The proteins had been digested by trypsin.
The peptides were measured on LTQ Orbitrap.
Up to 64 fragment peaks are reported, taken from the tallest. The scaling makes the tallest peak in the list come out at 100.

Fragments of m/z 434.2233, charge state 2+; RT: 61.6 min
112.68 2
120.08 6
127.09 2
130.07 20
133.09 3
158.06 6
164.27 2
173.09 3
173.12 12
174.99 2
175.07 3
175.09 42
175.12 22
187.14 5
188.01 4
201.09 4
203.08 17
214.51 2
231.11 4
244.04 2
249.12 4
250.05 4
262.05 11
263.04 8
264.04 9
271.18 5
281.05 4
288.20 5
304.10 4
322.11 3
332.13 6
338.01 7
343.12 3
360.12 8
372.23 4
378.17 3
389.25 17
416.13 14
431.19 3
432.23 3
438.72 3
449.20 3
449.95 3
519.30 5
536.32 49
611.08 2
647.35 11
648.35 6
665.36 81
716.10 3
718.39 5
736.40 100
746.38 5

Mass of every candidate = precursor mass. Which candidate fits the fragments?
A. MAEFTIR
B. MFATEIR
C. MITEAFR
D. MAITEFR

A - MAEFTIR. The number of matched b and y ions is 8 for A, 3 for B, 2 for C and 4 for D.

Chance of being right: 99%
Assignments: imm(F) at 120.08, int. AE-CO at 173.09, a2 at 175.09, y1 at 175.12, int. AE at 201.09, b2 at 203.08, int. FT-H2O at 231.11, int. FT at 249.12, y2-NH3 at 271.18, y2 at 288.20, b3 at 332.13, y3-NH3 at 372.23, int. EFT at 378.17, y3 at 389.25, int. AEFT at 449.20, y4 at 536.32, y5-H2O at 647.35, y5 at 665.36, y6-H2O at 718.39, y6 at 736.40